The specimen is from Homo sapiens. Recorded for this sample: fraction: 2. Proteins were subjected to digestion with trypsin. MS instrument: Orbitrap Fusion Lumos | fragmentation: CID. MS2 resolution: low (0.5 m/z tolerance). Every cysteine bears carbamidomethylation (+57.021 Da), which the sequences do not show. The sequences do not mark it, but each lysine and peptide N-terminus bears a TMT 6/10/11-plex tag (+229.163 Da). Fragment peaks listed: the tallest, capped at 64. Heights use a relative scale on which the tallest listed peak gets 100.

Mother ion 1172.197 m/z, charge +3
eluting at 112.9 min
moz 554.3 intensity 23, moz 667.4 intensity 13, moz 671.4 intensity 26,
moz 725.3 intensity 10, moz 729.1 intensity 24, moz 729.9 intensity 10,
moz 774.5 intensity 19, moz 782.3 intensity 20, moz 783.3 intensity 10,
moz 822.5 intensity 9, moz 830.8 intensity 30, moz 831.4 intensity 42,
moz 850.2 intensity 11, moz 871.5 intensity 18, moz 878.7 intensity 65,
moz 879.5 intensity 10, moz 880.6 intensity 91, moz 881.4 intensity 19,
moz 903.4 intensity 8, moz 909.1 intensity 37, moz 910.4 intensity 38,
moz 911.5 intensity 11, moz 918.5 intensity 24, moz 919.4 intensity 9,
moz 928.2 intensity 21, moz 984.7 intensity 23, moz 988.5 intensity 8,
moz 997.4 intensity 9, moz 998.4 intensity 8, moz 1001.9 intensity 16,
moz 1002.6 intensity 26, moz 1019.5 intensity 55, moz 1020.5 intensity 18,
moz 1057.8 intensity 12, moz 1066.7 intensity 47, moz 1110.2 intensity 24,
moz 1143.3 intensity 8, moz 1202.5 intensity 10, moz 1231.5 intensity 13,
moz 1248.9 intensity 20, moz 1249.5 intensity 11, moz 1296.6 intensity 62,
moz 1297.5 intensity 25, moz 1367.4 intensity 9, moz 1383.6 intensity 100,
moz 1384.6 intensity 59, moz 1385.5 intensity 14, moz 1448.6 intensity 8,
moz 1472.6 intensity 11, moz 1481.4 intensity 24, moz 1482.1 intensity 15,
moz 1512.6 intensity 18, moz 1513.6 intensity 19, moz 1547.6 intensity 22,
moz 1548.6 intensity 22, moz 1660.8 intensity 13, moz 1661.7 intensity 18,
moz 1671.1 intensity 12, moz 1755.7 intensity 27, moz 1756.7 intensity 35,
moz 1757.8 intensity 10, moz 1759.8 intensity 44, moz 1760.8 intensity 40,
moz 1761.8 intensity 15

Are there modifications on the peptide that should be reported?
No, nothing to report.

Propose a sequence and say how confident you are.
APCISCTPDGCVLVGWESPDSSGADISEYR, probability 99%

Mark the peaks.
554.3 (y4), 667.4 (y5), 671.4 (b4), 774.5 (b12++), 782.3 (y6), 783.3 (y6 iso1), 850.2 (y15++), 878.7 (y16++), 880.6 (b14++), 909.1 (b15++), 910.4 (y8), 911.5 (y8 iso1), 918.5 (b6), 919.4 (b6 iso1), 928.2 (y17++), 984.7 (y18++), 997.4 (y9), 1001.9 (b16++), 1019.5 (b7), 1020.5 (b7 iso1), 1066.7 (b17++), 1110.2 (b18++), 1231.5 (b9), 1248.9 (y23++), 1296.6 (y12), 1297.5 (y12 iso1), 1367.4 (b24++), 1383.6 (y13), 1384.6 (y13 iso1), 1448.6 (b11), 1481.4 (b26++), 1512.6 (y14), 1513.6 (y14 iso1), 1547.6 (b12), 1548.6 (b12 iso1), 1660.8 (b13), 1661.7 (b29-H2O++), 1671.1 (b29++), 1755.7 (y16), 1756.7 (y16 iso1), 1759.8 (b14), 1760.8 (b14 iso1)

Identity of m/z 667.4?
Peak m/z 667.4 -> y5: the last 5 residues (ISEYR), charge 1+.

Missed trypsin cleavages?
No site was missed.

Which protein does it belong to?
Fibronectin type III domain-containing protein 3B (FNDC3B, Q53EP0), residues 772 to 801.

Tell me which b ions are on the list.
b4, b6, b7, b9, b11, b12, b13, b14, b15, b16, b17, b18, b24, b26 and b29.